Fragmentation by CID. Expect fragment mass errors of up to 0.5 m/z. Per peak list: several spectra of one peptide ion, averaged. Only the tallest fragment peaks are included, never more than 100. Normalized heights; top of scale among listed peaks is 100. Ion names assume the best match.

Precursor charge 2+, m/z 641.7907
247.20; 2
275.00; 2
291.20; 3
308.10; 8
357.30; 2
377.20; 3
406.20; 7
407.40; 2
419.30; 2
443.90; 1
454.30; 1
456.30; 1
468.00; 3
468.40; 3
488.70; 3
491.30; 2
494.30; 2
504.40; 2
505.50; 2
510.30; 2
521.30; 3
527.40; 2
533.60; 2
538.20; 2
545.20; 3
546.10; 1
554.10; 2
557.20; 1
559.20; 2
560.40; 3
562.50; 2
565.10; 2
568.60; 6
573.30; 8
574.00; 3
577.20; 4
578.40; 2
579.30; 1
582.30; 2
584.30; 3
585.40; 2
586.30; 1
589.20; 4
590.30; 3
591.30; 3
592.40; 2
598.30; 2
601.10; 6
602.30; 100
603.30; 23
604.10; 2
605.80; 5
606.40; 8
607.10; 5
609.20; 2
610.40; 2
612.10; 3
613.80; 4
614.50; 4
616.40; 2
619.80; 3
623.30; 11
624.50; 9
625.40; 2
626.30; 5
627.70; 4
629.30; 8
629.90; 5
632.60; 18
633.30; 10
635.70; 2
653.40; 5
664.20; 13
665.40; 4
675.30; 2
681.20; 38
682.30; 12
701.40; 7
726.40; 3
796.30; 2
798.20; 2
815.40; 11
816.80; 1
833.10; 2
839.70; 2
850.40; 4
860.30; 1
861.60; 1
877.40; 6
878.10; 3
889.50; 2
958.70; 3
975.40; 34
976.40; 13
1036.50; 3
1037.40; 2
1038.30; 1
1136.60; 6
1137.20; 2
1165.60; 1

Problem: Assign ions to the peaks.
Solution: 406.20 = y3+, 602.30 = y5+, 701.40 = y6+, 815.40 = y7+, 975.40 = y8+, 308.10 = b2+, 582.30 = b4+, 681.20 = b5+, 877.40 = b7+, 1136.60 = b9+, 584.30 = y5-H2O+, 565.10 = b4-NH3+, 664.20 = b5-NH3+, 632.60 = prec-H2O++, 407.40 = y3+ 13C, 603.30 = y5+ 13C, 682.30 = b5+ 13C, 976.40 = y8+ 13C

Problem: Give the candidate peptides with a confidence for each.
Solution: FC(cam)C(cam)NVPVC(cam)VK, probability 0.99

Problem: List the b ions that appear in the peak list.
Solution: b2, b4, b5, b7 and b9.

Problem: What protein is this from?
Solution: Large ribosomal subunit protein uL16m (mrpl16, Q9Y822), residues 112 to 121.